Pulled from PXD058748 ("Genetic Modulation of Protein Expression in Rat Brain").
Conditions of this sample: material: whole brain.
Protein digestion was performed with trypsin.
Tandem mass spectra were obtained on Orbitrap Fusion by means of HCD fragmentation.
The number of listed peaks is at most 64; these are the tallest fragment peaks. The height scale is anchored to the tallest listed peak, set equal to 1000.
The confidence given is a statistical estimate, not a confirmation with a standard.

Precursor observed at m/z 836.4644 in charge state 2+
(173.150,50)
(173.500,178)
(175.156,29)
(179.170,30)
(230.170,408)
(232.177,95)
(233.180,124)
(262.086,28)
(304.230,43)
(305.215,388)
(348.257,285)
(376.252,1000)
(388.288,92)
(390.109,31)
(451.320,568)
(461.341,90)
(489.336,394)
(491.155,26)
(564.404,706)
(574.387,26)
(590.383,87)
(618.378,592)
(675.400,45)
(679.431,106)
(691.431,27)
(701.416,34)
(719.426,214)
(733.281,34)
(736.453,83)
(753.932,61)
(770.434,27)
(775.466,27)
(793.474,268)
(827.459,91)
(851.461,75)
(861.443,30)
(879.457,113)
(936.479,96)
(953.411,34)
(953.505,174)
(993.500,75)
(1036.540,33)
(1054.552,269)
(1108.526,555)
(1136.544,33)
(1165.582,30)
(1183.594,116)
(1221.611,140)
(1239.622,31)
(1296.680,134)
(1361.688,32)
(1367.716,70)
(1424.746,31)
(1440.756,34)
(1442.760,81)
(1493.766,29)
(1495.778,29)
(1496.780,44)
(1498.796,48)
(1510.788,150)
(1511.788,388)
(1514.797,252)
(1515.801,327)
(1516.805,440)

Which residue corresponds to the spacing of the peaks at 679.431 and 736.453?
The spacing comes out at 57.022. That corresponds to glycine (G), residue mass 57.021.

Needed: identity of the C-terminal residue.
Lysine [K].

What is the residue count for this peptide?
Peptide length = 10 residues.

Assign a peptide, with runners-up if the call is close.
[TMTpro]-ALETC[Carbamidomethyl]GGDLK[TMTpro]
Reliability: very strong

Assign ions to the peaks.
262.086 is TC[Carbamidomethyl] internal | 305.215 is tag ion | 348.257 is a1 | 376.252 is b1 | 390.109 is C[Carbamidomethyl]GGD internal | 451.320 is y1 | 461.341 is a2 | 489.336 is b2 | 564.404 is y2 | 590.383 is a3 | 618.378 is b3 | 679.431 is y3 | 691.431 is a4 | 701.416 is b4-H2O | 719.426 is b4 | 736.453 is y4 | 775.466 is y5-H2O | 793.474 is y5 | 827.459 is p-H2O++ | 851.461 is a5 | 861.443 is b5-H2O | 879.457 is b5 | 936.479 is b6 | 953.505 is y6 | 993.500 is b7 | 1036.540 is y7-H2O | 1054.552 is y7 | 1108.526 is b8 | 1165.582 is y8-H2O | 1183.594 is y8 | 1221.611 is b9 | 1296.680 is y9

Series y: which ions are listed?
y1, y2, y3, y4, y5, y6, y7, y8 and y9.

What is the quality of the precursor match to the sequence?
Using the theoretical m/z of 836.4652, one obtains an error of -1.0 ppm.

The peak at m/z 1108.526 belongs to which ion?
The signal at m/z 1108.526 corresponds to b8, namely the first 8 residues (ALETCGGD), charge 1+.

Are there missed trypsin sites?
Zero.